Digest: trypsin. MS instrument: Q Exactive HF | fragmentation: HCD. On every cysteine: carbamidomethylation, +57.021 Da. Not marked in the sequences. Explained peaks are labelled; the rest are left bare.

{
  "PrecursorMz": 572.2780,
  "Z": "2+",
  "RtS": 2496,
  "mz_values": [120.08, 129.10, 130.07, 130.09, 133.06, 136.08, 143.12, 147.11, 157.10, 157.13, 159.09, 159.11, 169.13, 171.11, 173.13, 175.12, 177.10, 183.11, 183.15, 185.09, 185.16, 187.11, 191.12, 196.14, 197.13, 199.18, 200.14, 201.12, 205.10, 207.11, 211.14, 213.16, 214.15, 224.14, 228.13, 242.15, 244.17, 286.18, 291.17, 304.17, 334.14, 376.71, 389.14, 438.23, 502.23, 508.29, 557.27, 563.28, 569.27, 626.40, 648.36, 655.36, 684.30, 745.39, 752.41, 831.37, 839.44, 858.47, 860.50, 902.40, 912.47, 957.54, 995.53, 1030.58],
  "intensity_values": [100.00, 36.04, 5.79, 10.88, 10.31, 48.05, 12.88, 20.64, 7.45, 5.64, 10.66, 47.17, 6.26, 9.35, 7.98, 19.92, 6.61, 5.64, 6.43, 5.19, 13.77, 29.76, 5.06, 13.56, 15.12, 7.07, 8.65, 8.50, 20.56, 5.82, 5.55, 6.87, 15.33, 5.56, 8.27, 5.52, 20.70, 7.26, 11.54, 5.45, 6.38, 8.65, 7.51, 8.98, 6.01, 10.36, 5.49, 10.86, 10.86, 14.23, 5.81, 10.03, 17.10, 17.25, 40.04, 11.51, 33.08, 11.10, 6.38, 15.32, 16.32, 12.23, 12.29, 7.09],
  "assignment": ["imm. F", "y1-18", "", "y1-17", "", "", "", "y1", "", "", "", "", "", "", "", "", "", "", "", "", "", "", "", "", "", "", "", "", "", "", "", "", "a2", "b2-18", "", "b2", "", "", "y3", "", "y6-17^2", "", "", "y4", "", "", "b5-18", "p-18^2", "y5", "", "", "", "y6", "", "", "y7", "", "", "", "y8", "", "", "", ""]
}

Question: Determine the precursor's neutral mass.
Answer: It is 1142.541 Da, since (m/z − 1.00728) × 2 gives that value.

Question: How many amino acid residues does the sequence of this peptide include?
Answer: It has 10 residues.

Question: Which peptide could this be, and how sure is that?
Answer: QLAFDMFGSK 0.99

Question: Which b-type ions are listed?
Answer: b2.

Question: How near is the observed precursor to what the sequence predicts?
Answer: m/z calculated: 572.2788. Resulting error: -1.4 ppm.

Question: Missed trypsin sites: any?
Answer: None present.